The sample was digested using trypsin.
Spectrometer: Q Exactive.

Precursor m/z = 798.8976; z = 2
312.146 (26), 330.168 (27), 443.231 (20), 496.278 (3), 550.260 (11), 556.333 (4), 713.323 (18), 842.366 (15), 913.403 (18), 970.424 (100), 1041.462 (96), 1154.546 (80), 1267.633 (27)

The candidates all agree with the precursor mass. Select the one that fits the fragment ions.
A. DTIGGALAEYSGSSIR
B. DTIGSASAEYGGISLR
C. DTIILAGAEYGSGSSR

Option: C; peptide: DTIILAGAEYGSGSSR.

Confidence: secure
Annotation: 970.42 y10; 1041.46 y11; 1154.55 y12; 1267.63 y13; 330.17 b3; 713.32 y7; 913.40 y9; 842.37 y8; 550.26 y6; 556.33 b5